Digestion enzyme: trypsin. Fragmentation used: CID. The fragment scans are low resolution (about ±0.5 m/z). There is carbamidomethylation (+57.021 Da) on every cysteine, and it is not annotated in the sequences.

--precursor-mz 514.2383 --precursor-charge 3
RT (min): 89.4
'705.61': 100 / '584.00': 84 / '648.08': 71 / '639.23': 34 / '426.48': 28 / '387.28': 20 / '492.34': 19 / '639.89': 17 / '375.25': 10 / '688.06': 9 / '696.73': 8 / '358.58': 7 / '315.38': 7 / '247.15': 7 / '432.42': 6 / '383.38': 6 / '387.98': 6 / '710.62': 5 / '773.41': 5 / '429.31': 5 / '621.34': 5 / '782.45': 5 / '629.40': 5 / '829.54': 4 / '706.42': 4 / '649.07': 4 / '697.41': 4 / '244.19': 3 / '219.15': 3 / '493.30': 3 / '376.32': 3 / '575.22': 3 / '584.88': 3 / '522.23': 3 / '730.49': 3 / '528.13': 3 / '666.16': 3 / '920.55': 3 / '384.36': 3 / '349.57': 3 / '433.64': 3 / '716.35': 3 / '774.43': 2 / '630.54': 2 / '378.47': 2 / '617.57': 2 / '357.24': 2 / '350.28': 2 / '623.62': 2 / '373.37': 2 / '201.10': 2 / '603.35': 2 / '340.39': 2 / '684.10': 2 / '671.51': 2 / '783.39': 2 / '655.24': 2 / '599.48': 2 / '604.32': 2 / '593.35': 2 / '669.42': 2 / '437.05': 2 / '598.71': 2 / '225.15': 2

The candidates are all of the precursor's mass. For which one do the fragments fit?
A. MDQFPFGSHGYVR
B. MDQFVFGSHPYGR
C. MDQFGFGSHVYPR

Select B (MDQFVFGSHPYGR). In terms of matched b and y ions, the counts are 10 for A, 17 for B and 9 for C.

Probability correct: 0.99
Annotated peaks: a2 (219.15) | b2 (247.15) | b3-H2O (357.24) | b3 (375.25) | b3 13C (376.32) | y7(2+) (387.28) | y11-H2O(3+) (426.48) | y4 (492.34) | y4 13C (493.30) | b4 (522.23) | y10(2+) (584.00) | b5-H2O (603.35) | b5 (621.34) | y5 (629.40) | y5 13C (630.54) | y11(2+) (648.08) | y12(2+) (705.61) | y6 (716.35) | y7 (773.41) | y7 13C (774.43) | y8 (920.55)